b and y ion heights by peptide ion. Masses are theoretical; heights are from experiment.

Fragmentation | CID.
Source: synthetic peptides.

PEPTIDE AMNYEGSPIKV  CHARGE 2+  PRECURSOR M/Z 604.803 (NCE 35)
(203.08,6) b2
(246.18,19) y2
(272.18,6) y5^2+
(317.13,4) b3
(359.27,6) y3
(365.21,3) y7^2+
(456.32,50) y4
(480.19,12) b4
(503.76,23) y9^2+
(543.35,13) y5
(546.26,100) b10^2+
(569.28,14) y10^2+
(609.23,4) b5
(666.26,5) b6
(729.41,15) y7
(753.29,12) b7
(850.34,3) b8
(892.48,9) y8
(963.42,50) b9
(1006.52,27) y9
(1091.52,7) b10

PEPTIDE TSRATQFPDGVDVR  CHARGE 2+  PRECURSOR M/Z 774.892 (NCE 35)
(274.19,52) y2
(345.19,1) b3
(379.20,1) y7^2+
(389.21,2) y3
(416.23,1) b4
(445.23,1) b8^2+
(488.28,1) y4
(517.27,1) b5
(531.25,1) b10^2+
(545.30,42) y5
(567.28,1) y10^2+
(580.79,1) b11^2+
(638.30,1) b12^2+
(645.33,2) b6
(660.33,2) y6
(680.85,1) y12^2+
(724.37,2) y13^2+
(757.38,23) y7
(792.40,3) b7
(889.45,1) b8
(904.45,3) y8
(1004.48,63) b9
(1032.51,1) y9
(1061.50,1) b10
(1133.56,2) y10
(1160.57,2) b11
(1204.60,4) y11
(1275.60,100) b12
(1374.66,3) b13

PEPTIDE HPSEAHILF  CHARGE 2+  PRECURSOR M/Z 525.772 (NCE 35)
(166.09,14) y1
(226.10,1) b4^2+
(235.12,9) b2
(265.16,1) y4^2+
(279.17,10) y2
(322.15,4) b3
(330.15,21) b6^2+
(365.20,1) y6^2+
(386.69,52) b7^2+
(392.25,3) y3
(443.23,100) b8^2+
(451.19,16) b4
(457.24,14) y8^2+
(600.35,3) y5
(659.29,11) b6
(729.39,1) y6
(772.37,15) b7
(816.43,8) y7
(885.46,9) b8
(913.48,7) y8

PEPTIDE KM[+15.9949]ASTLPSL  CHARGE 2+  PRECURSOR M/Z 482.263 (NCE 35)
(219.13,2) y2
(268.13,1) b5^2+
(276.14,1) b2
(316.19,81) y3
(324.67,1) b6^2+
(347.17,1) b3
(373.20,6) b7^2+
(416.72,10) b8^2+
(429.27,3) y4
(434.21,1) b4
(530.32,1) y5
(535.25,3) b5
(617.35,1) y6
(648.34,100) b6
(688.39,1) y7
(745.39,1) b7
(832.42,5) b8
(835.42,1) y8

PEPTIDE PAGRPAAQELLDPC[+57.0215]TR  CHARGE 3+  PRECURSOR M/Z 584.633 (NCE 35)
(169.10,1) b2
(175.12,1) y1
(218.60,1) y3^2+
(226.12,1) b3
(240.14,1) b5^2+
(267.13,7) y4^2+
(276.17,1) y2
(311.18,2) b7^2+
(324.64,2) y5^2+
(375.21,16) b8^2+
(381.18,2) y6^2+
(382.22,6) b4
(436.20,3) y3
(437.73,4) y7^2+
(439.73,57) b9^2+
(479.27,1) b5
(496.27,70) b10^2+
(502.25,1) y8^2+
(533.25,100) y4
(550.31,3) b6
(552.81,47) b11^2+
(566.28,4) y9^2+
(601.80,8) y10^2+
(610.33,57) b12^2+
(621.35,6) b7
(637.31,1) y11^2+
(648.28,56) y5
(658.85,1) b13^2+
(685.84,2) y12^2+
(749.41,9) b8
(761.36,46) y6
(789.39,1) b15^2+
(792.40,18) y14^2+
(827.92,14) y15^2+
(874.45,11) y7
(878.45,11) b9
(991.53,6) b10
(1003.49,5) y8
(1104.62,1) b11
(1131.55,1) y9
(1202.58,1) y10
(1219.64,2) b12

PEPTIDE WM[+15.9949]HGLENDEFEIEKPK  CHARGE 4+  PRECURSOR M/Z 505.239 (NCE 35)
(147.11,1) y1
(186.63,4) y3^2+
(205.47,1) y5^3+
(236.09,1) b3^2+
(244.17,38) y2
(248.48,1) y6^3+
(251.16,2) y4^2+
(297.50,1) y7^3+
(307.70,48) y5^2+
(321.15,8) b5^2+
(340.52,26) y8^3+
(372.22,56) y6^2+
(372.26,56) y3
(378.86,3) y9^3+
(442.69,13) b7^2+
(471.18,12) b3
(501.30,1) y4
(510.27,19) y8^2+
(516.59,3) y13^3+
(528.20,6) b4
(562.28,11) y14^3+
(564.72,79) b9^2+
(567.79,28) y9^2+
(592.26,3) b14^3+
(614.39,100) y5
(624.61,90) b15^3+
(624.81,90) y10^2+
(638.26,37) b10^2+
(641.29,12) b5
(689.33,85) y11^2+
(702.78,65) b11^2+
(743.43,42) y6
(745.87,8) y12^2+
(759.32,6) b12^2+
(770.33,10) b6
(774.38,15) y13^2+
(823.84,8) b13^2+
(884.37,2) b7
(887.89,2) b14^2+
(890.50,11) y7
(916.43,1) y15^2+
(936.42,1) b15^2+
(999.40,2) b8
(1019.54,1) y8
(1128.44,4) b9
(1134.57,1) y9
(1248.61,1) y10
(1275.51,1) b10
(1404.55,1) b11
(1517.64,1) b12
(1646.68,1) b13

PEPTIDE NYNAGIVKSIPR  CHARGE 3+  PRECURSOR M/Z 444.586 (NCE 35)
(136.59,1) y2^2+
(175.12,1) y1
(193.13,1) y3^2+
(236.65,1) y4^2+
(272.17,4) y2
(278.11,10) b2
(300.70,2) y5^2+
(350.23,3) y6^2+
(385.26,1) y3
(392.16,1) b3
(406.77,7) y7^2+
(435.28,4) y8^2+
(463.19,1) b4
(470.80,8) y9^2+
(472.29,3) y4
(474.25,1) b9^2+
(520.22,2) b5
(527.82,100) y10^2+
(579.32,1) b11^2+
(600.38,1) y5
(609.35,18) y11^2+
(633.30,1) b6
(699.45,1) y6
(732.37,1) b7
(860.46,1) b8
(869.56,1) y8
(947.49,1) b9

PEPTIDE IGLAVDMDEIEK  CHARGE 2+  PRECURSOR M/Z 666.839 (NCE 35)
(276.16,2) y2
(284.20,8) b3
(355.23,12) b4
(382.68,1) y6^2+
(389.24,4) y3
(454.30,19) b5
(489.73,2) y8^2+
(518.28,5) y4
(525.24,1) y9^2+
(569.33,9) b6
(581.79,20) y10^2+
(610.30,3) y11^2+
(633.31,11) y5
(700.37,4) b7
(764.35,22) y6
(815.40,5) b8
(879.38,100) y7
(944.44,3) b9
(978.44,72) y8
(1049.48,39) y9
(1057.52,5) b10
(1162.57,4) y10
(1186.57,5) b11
(1219.59,8) y11

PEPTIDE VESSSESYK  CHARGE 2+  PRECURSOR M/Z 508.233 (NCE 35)
(147.11,1) y1
(229.12,31) b2
(307.15,1) y5^2+
(310.18,1) y2
(316.15,4) b3
(394.18,1) y7^2+
(397.21,2) y3
(403.18,2) b4
(458.70,3) y8^2+
(490.21,18) b5
(526.25,3) y4
(613.28,10) y5
(619.26,1) b6
(700.31,8) y6
(706.29,1) b7
(787.35,100) y7
(869.35,1) b8
(916.39,7) y8